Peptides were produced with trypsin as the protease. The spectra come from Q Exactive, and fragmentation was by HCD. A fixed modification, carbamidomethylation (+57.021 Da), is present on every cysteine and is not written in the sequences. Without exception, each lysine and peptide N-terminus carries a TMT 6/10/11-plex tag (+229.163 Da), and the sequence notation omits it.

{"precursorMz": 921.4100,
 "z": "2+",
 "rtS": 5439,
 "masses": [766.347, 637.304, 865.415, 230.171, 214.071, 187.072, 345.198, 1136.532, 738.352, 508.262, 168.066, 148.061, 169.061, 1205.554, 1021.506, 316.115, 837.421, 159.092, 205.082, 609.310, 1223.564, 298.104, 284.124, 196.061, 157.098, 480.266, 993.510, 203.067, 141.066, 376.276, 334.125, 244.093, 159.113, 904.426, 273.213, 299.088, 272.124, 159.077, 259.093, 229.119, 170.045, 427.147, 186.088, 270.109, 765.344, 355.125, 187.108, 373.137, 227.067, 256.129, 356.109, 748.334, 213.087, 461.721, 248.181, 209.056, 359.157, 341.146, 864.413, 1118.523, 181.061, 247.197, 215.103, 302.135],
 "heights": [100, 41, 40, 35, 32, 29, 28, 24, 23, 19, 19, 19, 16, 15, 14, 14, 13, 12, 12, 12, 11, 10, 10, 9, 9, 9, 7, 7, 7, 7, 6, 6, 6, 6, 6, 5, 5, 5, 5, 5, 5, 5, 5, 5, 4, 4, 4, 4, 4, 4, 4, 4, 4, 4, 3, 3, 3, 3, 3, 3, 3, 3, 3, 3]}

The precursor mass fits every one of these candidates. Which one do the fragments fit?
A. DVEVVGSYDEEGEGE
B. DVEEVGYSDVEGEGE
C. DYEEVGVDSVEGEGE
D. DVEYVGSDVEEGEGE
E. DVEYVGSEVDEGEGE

DYEEVGVDSVEGEGE (C). The b and y ion matches total 4 for A, 6 for B, 11 for C, 4 for D and 4 for E.

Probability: 99%
Ions assigned: y1 = 148.061; y2 = 205.082; y3 = 334.125; b1 = 345.198; b2 = 508.262; b3 = 637.304; b4 = 766.347; b5 = 865.415; b7 = 1021.506; b8 = 1136.532; b9 = 1223.564; y2-H2O = 187.072; y3-H2O = 316.115; y4-H2O = 373.137; b4-H2O = 748.334; b6-H2O = 904.426; b8-H2O = 1118.523; b9-H2O = 1205.554; a2 = 480.266; a3 = 609.310; a4 = 738.352; a5 = 837.421; a7 = 993.510; internal-VG = 157.098; internal-SV-CO = 159.113; internal-SV = 187.108; internal-DS = 203.067; internal-VD = 215.103; internal-EV = 229.119; internal-GEG = 244.093; internal-EE = 259.093; internal-GVD = 272.124; internal-VDS-H2O = 284.124; internal-VDS = 302.135; internal-GVDS = 359.157; intact tag = 230.171